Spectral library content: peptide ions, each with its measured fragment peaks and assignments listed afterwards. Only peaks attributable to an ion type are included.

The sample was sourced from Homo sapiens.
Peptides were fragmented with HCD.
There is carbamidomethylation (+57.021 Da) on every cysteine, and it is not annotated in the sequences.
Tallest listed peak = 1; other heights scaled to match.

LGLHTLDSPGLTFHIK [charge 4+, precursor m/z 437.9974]
	(110.072 1.00) <imm. H>
	(120.081 0.35) <imm. F>
	(127.087 0.08) <internal PG-CO>
	(129.103 0.32) <y1-H2O>
	(130.087 0.16) <y1-NH3>
	(143.118 0.20) <a2>
	(147.113 0.23) <y1>
	(155.082 0.18) <internal PG>
	(157.097 0.05) <internal SP-CO>
	(171.113 0.07) <b2>
	(175.072 0.03) <internal DS-CO>
	(185.092 0.02) <internal SP>
	(187.144 0.17) <internal TL-CO>
	(197.129 0.02) <internal TL-H2O>
	(203.067 0.03) <internal DS>
	(215.139 0.08) <internal TL>
	(223.156 0.23) <internal LH-CO>
	(239.114 0.14) <internal HT>
	(242.113 0.05) <internal SPG>
	(242.186 0.03) <y2-H2O>
	(251.151 0.31) <internal LH>
	(257.140 0.06) <internal FH-CO>
	(260.197 0.17) <y2>
	(268.166 0.02) <internal PGL>
	(285.135 0.28) <internal FH>
	(308.172 0.17) <internal GLH>
	(323.189 0.06) <y5^2>
	(368.172 0.06) <internal TFH-H2O>
	(386.182 0.43) <internal TFH>
	(393.260 0.06) <a4>
	(397.256 0.26) <y3>
	(409.219 0.11) <internal GLHT>
	(421.258 0.06) <b4>
	(447.763 0.03) <y8-H2O^2>
	(456.769 0.11) <y8^2>
	(467.225 0.10) <internal HTLD>
	(494.307 0.02) <a5>
	(499.268 0.10) <internal LTFH>
	(504.294 0.10) <b5-H2O>
	(516.281 0.05) <internal PGLTF>
	(522.304 0.09) <b5>
	(544.323 0.18) <y4>
	(645.372 0.34) <y5>
	(653.341 0.07) <internal PGLTFH>
	(732.398 0.02) <b7-H2O>
	(750.416 0.06) <b7>
	(758.457 0.09) <y6>
	(797.466 0.06) <y7-H2O>
	(815.479 0.25) <y7>
	(819.431 0.09) <b8-H2O>
	(837.447 0.13) <b8>
	(912.531 0.05) <y8>
	(991.516 0.02) <b10>
P(correct): 98%